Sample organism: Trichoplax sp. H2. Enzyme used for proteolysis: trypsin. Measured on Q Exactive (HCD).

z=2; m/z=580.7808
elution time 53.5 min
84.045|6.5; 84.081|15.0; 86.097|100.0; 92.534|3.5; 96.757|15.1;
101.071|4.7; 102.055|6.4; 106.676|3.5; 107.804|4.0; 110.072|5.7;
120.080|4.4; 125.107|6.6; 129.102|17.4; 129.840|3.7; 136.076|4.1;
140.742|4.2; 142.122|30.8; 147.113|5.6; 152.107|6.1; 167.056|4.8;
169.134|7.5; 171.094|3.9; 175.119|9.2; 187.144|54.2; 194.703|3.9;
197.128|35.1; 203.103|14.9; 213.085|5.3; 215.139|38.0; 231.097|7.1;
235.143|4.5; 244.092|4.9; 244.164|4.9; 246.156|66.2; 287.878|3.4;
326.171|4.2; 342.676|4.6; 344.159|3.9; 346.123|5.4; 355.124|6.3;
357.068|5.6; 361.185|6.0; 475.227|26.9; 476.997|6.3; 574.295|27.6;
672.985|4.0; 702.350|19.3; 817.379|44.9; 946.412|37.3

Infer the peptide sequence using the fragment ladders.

With a charge of 2+, the precursor at m/z 580.7808 amounts to 1159.547 Da as a neutral molecule.

With water plus a proton (19.018) as the starting point, the y ladder from the C-terminus reads:
y1 175.119: +156.101 = R
y2 246.156: +71.037 = A
y3 361.185: +115.029 = D
y4 475.227: +114.042 = N
y5 574.295: +99.068 = V
y6 702.350: +128.055 = Q
y7 817.379: +115.029 = D
Step from the final y ion to the whole peptide (MH+): 343.18 = unidentified residues

Reading, N- to C-terminus: <343.18>DQVNDAR (unresolved stretches are given as masses).

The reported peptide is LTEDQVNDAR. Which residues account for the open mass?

LTE weighs 343.174, for the gap of 343.18.
Calculated mass 1159.547 Da; observed 1159.547 Da.

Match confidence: 99%
Explained peaks:
| m/z | ion |
|---|---|
| 84.045 | immonium E-18 |
| 86.097 | immonium L/I |
| 101.071 | immonium Q |
| 102.055 | immonium E |
| 175.119 | y1 |
| 187.144 | a2 |
| 197.128 | b2-18 |
| 203.103 | int(TE-28) |
| 213.085 | int(TE-18) |
| 215.139 | b2 |
| 231.097 | int(TE) |
| 244.092 | int(DQ) |
| 246.156 | y2 |
| 326.171 | b3-18 |
| 342.676 | y6-18^2 |
| 344.159 | y3-17 |
| 346.123 | int(TED) |
| 361.185 | y3 |
| 475.227 | y4 |
| 574.295 | y5 |
| 702.350 | y6 |
| 817.379 | y7 |